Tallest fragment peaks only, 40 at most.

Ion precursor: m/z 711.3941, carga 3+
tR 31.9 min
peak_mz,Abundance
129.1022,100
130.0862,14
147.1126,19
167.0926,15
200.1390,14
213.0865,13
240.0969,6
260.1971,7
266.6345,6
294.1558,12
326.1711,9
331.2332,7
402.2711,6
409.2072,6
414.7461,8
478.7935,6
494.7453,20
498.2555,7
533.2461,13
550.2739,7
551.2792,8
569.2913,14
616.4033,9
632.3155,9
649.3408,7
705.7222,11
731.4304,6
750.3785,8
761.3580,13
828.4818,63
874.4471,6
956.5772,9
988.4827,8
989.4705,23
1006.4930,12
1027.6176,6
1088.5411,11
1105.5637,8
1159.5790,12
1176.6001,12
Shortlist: {"QQVH(cam)VELDVAKPDLTAALK": 0.70, "none of these": 0.30}
Neutral mass: 2131.160 Da
Annotated peaks:
129.1022 y1-H2O+
828.4818 y8+
989.4705 b8-NH3+
494.7453 b8-H2O++
147.1126 y1+
200.1390 int AK
130.0862 y1-NH3+
569.2913 int PDLTAA
533.2461 b4-NH3+
213.0865 int PD
761.3580 b6-NH3+
1159.5790 b10-NH3+
294.1558 int VH(cam)
1006.4930 b8+
1176.6001 b10+
1088.5411 b9-NH3+
705.7222 p-NH3+++
616.4033 y6+
326.1711 int PDL
632.3155 b5-NH3+
956.5772 y9+
750.3785 b13-NH3++
414.7461 y8++
1105.5637 b9+
988.4827 b8-H2O+
550.2739 b4+
260.1971 y2+
331.2332 y3+
498.2555 int PDLTA
649.3408 b5+
731.4304 y7+
240.0969 b2-NH3+
478.7935 y9++
874.4471 b7-NH3+
1027.6176 y10+
266.6345 b4-H2O++
402.2711 y4+

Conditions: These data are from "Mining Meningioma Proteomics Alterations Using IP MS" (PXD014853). Species of origin: Homo sapiens. Recorded for this sample: material: brain tumor tissue lysate; treatment: immunoprecipitation with anti-ANXA2 antibody; extract: ANXA2 immunoprecipitate, SDS-PAGE separated. Protease: trypsin. Mass spectrometer: Q Exactive. Fragmentation method: HCD.